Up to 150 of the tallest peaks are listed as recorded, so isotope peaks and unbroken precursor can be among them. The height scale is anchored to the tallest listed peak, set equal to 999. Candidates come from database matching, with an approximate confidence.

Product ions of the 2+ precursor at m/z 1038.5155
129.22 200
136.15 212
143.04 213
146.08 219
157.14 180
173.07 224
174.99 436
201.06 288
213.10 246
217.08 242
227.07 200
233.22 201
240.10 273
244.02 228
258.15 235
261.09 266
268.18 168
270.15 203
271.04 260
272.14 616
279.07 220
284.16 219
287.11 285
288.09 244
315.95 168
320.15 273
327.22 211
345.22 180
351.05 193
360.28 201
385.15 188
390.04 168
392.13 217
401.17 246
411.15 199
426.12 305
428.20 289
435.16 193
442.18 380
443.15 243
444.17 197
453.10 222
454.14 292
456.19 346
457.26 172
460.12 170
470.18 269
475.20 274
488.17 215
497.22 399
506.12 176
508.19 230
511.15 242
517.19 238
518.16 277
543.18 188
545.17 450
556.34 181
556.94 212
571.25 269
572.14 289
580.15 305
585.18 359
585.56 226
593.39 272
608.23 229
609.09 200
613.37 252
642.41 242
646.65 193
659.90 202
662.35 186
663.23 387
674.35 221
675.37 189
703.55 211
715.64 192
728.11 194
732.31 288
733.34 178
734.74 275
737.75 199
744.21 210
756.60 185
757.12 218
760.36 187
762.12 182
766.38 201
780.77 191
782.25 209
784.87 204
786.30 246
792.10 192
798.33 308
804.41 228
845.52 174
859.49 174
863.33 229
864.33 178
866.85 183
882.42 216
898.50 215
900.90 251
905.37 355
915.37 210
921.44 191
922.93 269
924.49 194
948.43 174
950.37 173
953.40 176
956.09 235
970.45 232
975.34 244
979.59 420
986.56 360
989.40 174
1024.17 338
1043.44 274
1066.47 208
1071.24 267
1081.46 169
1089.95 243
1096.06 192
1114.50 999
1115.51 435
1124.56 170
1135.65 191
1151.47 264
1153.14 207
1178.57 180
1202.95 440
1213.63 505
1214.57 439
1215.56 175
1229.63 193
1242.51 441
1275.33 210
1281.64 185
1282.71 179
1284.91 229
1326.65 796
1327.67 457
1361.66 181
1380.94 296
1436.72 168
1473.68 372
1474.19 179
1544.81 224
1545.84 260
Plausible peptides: {"EDSEAAFLVQAQLEAEGIR": "99%"}
Mods: none
Error: -0.3 ppm
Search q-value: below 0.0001
Protein match: Pyridine nucleotide-disulphide oxidoreductase dimerisation region (Tery_1612, Q115D3)
Taxon: Trichodesmium erythraeum
Observed mass: 2075.016 Da
Residues the ladder does not order: E1-A5, Q12-L13, A15-E16, G17-I18
What each peak is: [(174.99, "y1"), (217.08, "a2"), (227.07, "b2-H2O"), (270.15, "y2-H2O"), (327.22, "y3-H2O"), (345.22, "y3"), (545.17, "y5"), (585.18, "b6-H2O"), (674.35, "y6"), (732.31, "b7-H2O"), (733.34, "b7-H2O isotope"), (863.33, "b8"), (915.37, "y8"), (986.56, "y9"), (1114.50, "y10"), (1115.51, "y10 isotope"), (1213.63, "y11"), (1214.57, "y11 isotope"), (1326.65, "y12"), (1327.67, "y12 isotope"), (1473.68, "y13"), (1544.81, "y14"), (1545.84, "y14 isotope")]

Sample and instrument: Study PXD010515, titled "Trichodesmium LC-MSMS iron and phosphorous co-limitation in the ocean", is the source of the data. Sampled organism(s): Trichodesmium erythraeum IMS101. Experimental condition: strain: IMS101. Enzymatic digestion was performed using trypsin. Instrument = Orbitrap Fusion. Fragment tolerance: 0.5 m/z.